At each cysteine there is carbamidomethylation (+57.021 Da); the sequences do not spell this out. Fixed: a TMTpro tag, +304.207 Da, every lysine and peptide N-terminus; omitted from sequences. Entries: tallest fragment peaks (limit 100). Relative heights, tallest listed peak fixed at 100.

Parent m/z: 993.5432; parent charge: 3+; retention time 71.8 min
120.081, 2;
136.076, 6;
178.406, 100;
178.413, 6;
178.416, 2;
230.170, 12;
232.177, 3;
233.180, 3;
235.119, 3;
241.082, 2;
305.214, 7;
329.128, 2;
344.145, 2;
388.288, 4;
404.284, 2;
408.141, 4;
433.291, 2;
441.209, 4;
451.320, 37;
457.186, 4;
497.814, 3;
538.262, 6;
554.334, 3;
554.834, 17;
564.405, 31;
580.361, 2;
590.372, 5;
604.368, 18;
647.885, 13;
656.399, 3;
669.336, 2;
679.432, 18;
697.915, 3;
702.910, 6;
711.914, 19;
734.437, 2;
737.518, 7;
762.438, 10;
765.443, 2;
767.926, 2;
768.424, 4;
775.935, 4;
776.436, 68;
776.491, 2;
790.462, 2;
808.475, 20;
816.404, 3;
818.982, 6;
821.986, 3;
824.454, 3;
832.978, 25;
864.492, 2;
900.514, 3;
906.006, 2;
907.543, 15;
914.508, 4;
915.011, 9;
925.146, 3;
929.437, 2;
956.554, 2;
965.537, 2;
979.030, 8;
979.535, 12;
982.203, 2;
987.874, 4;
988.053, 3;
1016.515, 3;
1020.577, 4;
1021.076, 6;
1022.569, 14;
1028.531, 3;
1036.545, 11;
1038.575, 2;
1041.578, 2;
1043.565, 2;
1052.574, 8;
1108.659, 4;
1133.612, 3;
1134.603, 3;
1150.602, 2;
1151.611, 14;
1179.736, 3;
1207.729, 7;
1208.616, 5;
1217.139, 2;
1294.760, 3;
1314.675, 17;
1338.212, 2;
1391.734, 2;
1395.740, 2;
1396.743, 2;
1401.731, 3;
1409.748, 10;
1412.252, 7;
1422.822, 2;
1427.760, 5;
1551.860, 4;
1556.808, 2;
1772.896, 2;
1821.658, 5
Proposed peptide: KQENVSQEIYEDVEDLK
Est. probability: 0.99
Close rivals: none in contention
Precursor mass error: +0.4 ppm; Bonds covered: 16 of 16; From protein: Cilia- and flagella-associated protein 97 (CFAP97, Q9P2B7); Location: 283-299; Precursor neutral mass: 2977.608 Da
Identified fragments:
  136.08 Y immonium
  305.21 intact tag
  344.15 int(EDV)
  408.14 int(YED)
  433.29 b2++
  451.32 y1
  497.81 b3++
  554.83 b4++
  564.41 y2
  604.37 b5++
  647.89 b6++
  679.43 y3
  702.91 b7-H2O++
  711.91 b7++
  737.52 b1
  767.93 b8-NH3++
  768.42 b8-NH3++ iso1
  776.44 b8++
  790.46 y4-H2O
  808.48 y4
  832.98 b9++
  907.54 y5
  914.51 b10++
  979.03 b11++
  979.54 b11++ iso1
  987.87 prec-NH3+++
  1022.57 y6
  1036.55 b12++
  1108.66 b4
  1133.61 y7-H2O
  1150.60 b14++
  1151.61 y7
  1179.74 a5
  1207.73 b5
  1294.76 b6
  1314.68 y8
  1409.75 y9-H2O
  1422.82 b7
  1427.76 y9
  1551.86 b8
  1556.81 y10

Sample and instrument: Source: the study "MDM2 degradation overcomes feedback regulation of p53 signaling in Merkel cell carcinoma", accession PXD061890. This one is from Homo sapiens. Enzyme used for proteolysis: trypsin. MS instrument: Orbitrap Fusion Lumos | fragmentation: HCD.